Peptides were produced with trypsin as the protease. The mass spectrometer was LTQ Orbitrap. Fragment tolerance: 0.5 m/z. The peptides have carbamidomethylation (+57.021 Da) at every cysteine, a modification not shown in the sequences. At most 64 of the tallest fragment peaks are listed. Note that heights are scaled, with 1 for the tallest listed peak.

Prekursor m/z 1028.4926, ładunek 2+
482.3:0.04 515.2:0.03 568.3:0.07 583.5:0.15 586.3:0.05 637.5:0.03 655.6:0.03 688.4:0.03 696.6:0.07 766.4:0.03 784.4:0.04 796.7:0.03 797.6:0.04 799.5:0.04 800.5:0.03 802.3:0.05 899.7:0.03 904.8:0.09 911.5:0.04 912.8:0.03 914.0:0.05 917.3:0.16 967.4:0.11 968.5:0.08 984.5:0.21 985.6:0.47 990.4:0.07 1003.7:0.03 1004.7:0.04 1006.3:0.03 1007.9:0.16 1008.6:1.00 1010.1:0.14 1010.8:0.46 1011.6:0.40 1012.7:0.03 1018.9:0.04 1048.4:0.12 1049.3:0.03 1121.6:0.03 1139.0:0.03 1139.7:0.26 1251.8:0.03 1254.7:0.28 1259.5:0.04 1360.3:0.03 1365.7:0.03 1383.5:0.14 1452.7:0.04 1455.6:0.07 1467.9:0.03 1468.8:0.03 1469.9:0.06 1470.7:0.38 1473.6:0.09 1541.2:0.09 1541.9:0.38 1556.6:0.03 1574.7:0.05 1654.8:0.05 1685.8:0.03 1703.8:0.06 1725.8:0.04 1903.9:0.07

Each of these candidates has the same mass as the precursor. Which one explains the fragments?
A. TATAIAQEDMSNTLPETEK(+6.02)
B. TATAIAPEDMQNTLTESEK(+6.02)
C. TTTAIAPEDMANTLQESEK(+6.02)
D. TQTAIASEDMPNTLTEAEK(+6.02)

(D)

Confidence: 99%
Peak assignments:
- y4, 482.3
- b5, 515.2
- b6-18, 568.3
- y5, 583.5
- b6, 586.3
- y6, 696.6
- b8-18, 784.4
- y7, 797.6
- b8, 802.3
- y17-18(2+), 904.8
- y8, 911.5
- y17(2+), 914.0
- b9, 917.3
- y9-18, 990.4
- y9, 1008.6
- b10, 1048.4
- b10+i, 1049.3
- y10-18, 1121.6
- y10, 1139.7
- y11, 1254.7
- b12, 1259.5
- y12-18, 1365.7
- y12, 1383.5
- y13-18, 1452.7
- b14-18, 1455.6
- y13, 1470.7
- b14, 1473.6
- y14, 1541.9
- b15, 1574.7
- y15, 1654.8
- b16-18, 1685.8
- b16, 1703.8
- y16, 1725.8
- b18, 1903.9